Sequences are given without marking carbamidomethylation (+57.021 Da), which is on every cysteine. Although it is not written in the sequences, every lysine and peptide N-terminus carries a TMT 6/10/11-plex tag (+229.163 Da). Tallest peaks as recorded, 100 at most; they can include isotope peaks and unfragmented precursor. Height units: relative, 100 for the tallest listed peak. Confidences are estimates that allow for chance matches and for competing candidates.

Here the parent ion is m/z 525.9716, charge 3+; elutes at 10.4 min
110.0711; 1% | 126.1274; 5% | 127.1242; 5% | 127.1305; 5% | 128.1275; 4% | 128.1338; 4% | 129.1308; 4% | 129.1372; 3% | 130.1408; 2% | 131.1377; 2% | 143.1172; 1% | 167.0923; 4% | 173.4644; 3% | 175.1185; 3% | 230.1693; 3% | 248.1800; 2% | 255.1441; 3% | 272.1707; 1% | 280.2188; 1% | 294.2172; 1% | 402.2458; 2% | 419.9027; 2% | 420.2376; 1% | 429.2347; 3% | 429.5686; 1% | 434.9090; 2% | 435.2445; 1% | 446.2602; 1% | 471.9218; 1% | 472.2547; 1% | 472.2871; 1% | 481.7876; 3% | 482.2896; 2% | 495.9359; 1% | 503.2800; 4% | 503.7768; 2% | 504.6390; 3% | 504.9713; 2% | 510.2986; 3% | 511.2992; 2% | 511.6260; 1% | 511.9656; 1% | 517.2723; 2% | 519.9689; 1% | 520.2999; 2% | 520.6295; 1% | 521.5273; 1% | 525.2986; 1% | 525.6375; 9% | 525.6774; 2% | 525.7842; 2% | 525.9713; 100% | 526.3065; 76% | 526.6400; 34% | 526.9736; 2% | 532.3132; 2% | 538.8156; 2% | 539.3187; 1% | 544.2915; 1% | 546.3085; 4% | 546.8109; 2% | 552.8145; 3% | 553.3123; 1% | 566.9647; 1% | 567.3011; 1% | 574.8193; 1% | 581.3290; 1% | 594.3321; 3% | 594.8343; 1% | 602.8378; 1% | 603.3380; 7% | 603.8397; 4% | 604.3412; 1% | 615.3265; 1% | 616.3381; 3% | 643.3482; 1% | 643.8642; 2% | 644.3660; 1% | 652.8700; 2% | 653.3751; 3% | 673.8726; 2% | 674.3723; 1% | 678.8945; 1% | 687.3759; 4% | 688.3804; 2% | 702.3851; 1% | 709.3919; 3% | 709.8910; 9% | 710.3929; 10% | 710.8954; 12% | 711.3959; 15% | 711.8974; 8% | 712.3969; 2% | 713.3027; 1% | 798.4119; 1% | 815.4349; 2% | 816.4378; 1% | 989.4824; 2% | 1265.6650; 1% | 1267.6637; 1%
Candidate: KSGCNVTVPR
Conf.: 0.99
Modified residues: only the fixed ones; Molecular formula: C61[13C]8H120N18[15N]2O19S; Bond coverage: 7 of 9; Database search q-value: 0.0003; From protein: Putative SCP160 protein (CTHT_0044100, G0S906); Protein's organism: Chaetomium thermophilum; Precursor neutral mass: 1574.893 Da; Order not fixed by the main ion series: S2-C4
Fragment matches:
175.1185 y1
272.1707 y2
472.2871 y4
989.4824 y9
294.2172 b1²⁺
446.2602 b4²⁺
503.2800 b5²⁺
552.8145 b6²⁺
603.3380 b7²⁺
652.8700 b8²⁺
255.1441 y2-NH3
594.3321 b7-H2O²⁺
643.8642 b8-H2O²⁺
519.9689 p-H2O³⁺
520.2999 p-NH3³⁺
525.9713 p³⁺
230.1693 whole tag
126.1274 tag reporter
127.1242 tag reporter
127.1305 tag reporter
128.1275 tag reporter
128.1338 tag reporter
129.1308 tag reporter
129.1372 tag reporter
130.1408 tag reporter
131.1377 tag reporter
503.7768 b5²⁺ isotope
520.6295 p-NH3³⁺ isotope
526.3065 p³⁺ isotope
526.6400 p³⁺ 2nd isotope
526.9736 p³⁺ 3rd isotope
553.3123 b6²⁺ isotope
594.8343 b7-H2O²⁺ isotope
603.8397 b7²⁺ isotope
604.3412 b7²⁺ 2nd isotope
644.3660 b8-H2O²⁺ isotope
653.3751 b8²⁺ isotope

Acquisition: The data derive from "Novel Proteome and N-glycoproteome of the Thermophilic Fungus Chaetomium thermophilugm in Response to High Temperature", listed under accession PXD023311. Taxon: Thermochaetoides thermophila. Experimental condition: strain: CGMCC 3.17990; material: mycelium; medium: CCM medium; time: 3 days growth; temperature: 30, 50 and 55 °C mixed in one TMT set; fraction: 11. Peptides were generated by digestion with trypsin. The peptide ions were fragmented by HCD; the mass spectrometer was Q Exactive Plus.